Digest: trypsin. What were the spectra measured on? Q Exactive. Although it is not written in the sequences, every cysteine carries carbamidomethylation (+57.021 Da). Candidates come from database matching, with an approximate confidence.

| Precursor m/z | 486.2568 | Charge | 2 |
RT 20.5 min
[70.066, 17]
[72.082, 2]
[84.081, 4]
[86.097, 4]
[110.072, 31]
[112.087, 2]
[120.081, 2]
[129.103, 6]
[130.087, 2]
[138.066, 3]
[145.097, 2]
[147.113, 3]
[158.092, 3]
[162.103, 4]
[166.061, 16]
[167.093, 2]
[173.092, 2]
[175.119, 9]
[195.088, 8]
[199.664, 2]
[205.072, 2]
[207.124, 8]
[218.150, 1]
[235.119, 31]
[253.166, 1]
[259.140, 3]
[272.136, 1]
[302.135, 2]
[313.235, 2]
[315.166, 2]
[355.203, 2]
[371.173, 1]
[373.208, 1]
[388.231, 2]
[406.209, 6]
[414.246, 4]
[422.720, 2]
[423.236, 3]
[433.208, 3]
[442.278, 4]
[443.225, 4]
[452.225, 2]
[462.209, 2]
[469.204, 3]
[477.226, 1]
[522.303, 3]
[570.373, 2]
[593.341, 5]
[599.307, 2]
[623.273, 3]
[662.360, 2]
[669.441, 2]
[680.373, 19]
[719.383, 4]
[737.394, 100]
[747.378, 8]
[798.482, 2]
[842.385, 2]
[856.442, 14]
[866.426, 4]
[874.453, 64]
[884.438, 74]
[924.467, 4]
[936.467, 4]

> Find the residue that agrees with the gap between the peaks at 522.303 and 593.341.
The distance between the peaks is 71.038, which fits the residue mass of alanine (A), 71.037.

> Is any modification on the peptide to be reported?
No, there is none to report.

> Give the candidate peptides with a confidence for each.
1) PHGSAVFTR (very high, 99%)

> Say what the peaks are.
175.119 y1; 423.236 y3; 522.303 y4; 593.341 y5; 680.373 y6; 737.394 y7; 874.453 y8; 235.119 b2; 158.092 y1-NH3; 259.140 y2-NH3; 406.209 y3-NH3; 662.360 y6-H2O; 719.383 y7-H2O; 856.442 y8-H2O; 207.124 a2; 167.093 HG-CO internal; 195.088 HG internal; 315.166 GSAV internal; 70.066 P immonium; 72.082 V immonium; 110.072 H immonium; 112.087 R-NH3 immonium; 120.081 F immonium

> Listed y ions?
y1, y3, y4, y5, y6, y7 and y8.

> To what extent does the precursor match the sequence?
The m/z calculates to 486.2565, so the error is +0.6 ppm.

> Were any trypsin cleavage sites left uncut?
Count: 0.

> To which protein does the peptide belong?
Polyribonucleotide nucleotidyltransferase (pnp, A0A0B7H0R7, Treponema phagedenis), residues 336 to 344; number of other genes with the same peptide: 2.